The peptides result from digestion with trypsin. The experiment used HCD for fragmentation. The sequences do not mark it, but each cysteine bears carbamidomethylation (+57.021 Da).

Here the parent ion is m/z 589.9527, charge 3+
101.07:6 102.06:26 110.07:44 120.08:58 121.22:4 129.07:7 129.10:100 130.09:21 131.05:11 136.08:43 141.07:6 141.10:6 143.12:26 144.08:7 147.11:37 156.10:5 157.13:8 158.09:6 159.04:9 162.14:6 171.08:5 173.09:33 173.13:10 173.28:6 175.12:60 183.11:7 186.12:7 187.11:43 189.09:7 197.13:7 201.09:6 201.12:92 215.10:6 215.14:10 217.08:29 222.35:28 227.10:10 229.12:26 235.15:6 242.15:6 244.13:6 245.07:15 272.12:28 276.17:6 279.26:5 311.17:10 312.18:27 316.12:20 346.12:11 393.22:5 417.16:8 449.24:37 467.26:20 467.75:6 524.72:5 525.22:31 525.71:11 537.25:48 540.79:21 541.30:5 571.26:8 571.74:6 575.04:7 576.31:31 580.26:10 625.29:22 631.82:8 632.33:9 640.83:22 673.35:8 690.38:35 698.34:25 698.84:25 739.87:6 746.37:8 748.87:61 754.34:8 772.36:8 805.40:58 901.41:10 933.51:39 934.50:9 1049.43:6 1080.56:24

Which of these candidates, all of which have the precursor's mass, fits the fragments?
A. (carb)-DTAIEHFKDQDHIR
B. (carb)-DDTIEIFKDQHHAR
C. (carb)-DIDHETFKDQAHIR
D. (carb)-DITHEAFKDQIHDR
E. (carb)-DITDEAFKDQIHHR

Best fit: E
b and y ions that find a matching peak: 3 for A, 5 for B, 5 for C, 7 for D and 15 for E.

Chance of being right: 0.99
Peak identities:
101.07 Q immonium
102.06 E immonium
110.07 H immonium
120.08 F immonium
131.05 a1
158.09 y1-NH3
159.04 b1
175.12 y1
244.13 a2
272.12 b2
312.18 y2
316.12 int(DEA)
346.12 int(TDE)
417.16 int(TDEA)
449.24 y3
467.26 y7 2+
540.79 y8 2+
576.31 y9 2+
631.82 y10-H2O 2+
640.83 y10 2+
673.35 y5-NH3
690.38 y5
698.34 y11 2+
698.84 y11 2+ M+1
739.87 y12-H2O 2+
748.87 y12 2+
805.40 y6
933.51 y7
1080.56 y8